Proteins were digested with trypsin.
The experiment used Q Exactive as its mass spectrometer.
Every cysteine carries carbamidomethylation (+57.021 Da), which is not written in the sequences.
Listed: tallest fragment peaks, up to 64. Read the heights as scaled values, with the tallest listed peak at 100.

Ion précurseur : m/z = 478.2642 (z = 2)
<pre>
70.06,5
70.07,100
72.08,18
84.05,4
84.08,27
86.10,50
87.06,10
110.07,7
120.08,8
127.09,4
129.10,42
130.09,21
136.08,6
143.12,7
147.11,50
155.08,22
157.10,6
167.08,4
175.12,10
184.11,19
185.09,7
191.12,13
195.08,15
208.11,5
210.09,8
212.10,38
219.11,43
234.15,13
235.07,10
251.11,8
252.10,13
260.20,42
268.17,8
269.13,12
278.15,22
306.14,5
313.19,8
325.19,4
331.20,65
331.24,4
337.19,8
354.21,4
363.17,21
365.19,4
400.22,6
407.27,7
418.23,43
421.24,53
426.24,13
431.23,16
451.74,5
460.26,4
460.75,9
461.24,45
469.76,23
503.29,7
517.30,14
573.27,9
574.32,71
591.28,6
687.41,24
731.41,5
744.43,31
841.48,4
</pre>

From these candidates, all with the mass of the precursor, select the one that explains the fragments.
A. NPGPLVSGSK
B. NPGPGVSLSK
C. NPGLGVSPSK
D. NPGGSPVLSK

Option C, NPGLGVSPSK. How many b and y ions does each candidate match? 8 for A, 8 for B, 12 for C and 8 for D.

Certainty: 99%
Annotated peaks:
- immonium P, 70.07
- immonium V, 72.08
- immonium K-NH3, 84.08
- immonium L/I, 86.10
- a1, 87.06
- internal-PG-CO, 127.09
- y1-H2O, 129.10
- y1-NH3, 130.09
- y1, 147.11
- internal-PG, 155.08
- internal-GV, 157.10
- internal-SP-H2O, 167.08
- a2, 184.11
- internal-SP, 185.09
- b2-NH3, 195.08
- b2, 212.10
- y2, 234.15
- b3-H2O, 251.11
- b3-NH3, 252.10
- internal-PGL, 268.17
- b3, 269.13
- y3-H2O, 313.19
- y3, 331.20
- b4-NH3, 365.19
- y4-H2O, 400.22
- y4, 418.23
- y9^2, 421.24
- p-NH3^2, 469.76
- y5, 517.30
- y6, 574.32
- y7, 687.41
- y8, 744.43
- y9, 841.48